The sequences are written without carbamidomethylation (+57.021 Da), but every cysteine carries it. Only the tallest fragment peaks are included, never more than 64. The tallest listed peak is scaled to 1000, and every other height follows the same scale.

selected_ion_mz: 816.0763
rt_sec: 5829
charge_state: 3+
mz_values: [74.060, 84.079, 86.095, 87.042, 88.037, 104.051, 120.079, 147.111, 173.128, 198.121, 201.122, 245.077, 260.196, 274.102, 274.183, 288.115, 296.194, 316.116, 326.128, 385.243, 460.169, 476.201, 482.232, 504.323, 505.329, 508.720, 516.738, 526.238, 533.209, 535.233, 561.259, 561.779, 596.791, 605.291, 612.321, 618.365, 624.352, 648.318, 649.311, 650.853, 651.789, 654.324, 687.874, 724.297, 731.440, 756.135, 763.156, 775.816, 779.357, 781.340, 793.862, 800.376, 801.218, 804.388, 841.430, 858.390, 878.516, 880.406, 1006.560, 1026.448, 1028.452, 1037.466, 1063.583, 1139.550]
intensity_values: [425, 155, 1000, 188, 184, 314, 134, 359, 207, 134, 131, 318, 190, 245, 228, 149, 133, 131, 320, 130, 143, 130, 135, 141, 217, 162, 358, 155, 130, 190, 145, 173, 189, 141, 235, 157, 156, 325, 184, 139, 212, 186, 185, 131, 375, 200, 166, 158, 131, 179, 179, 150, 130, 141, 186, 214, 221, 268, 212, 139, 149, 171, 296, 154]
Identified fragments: 74.060 [y1^2] | 84.079 [K-NH3 immonium] | 86.095 [L/I immonium] | 88.037 [D immonium] | 104.051 [M immonium] | 120.079 [F immonium] | 147.111 [y1] | 245.077 [internal DE] | 260.196 [y2] | 274.102 [internal SAD] | 482.232 [b8-H2O^2] | 504.323 [y4] | 526.238 [b9-NH3^2] | 535.233 [b4] | 561.259 [b10-H2O^2] | 618.365 [y5] | 648.318 [b5] | 654.324 [y11^2] | 731.440 [y6] | 779.357 [b6] | 858.390 [b15^2] | 878.516 [y7] | 880.406 [b7] | 1006.560 [y8] | 1028.452 [b18-H2O^2] | 1037.466 [b18^2] | 1063.583 [y9] | 1139.550 [b10]
Sequence: HPWNIMTTSADEGQFLNMLLK, 90%
Chemical formula: C109H168N28O32S2; Calculated monoisotopic mass: 2445.1821 Da; Error: +10.2 ppm; Bonds covered: 14 of 20; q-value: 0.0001; Neutral mass: 2445.207 Da

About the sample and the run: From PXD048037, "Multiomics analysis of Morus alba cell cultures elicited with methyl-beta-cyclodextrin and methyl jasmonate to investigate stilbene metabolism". The sample was obtained from Morus alba. Experimental condition: material: suspension culture cells; extract: total protein, phenol extraction, tryptic digest. Digestion of the proteins employed trypsin. MS/MS on 6550 iFunnel Q-TOF LC/MS, fragmentation by CID.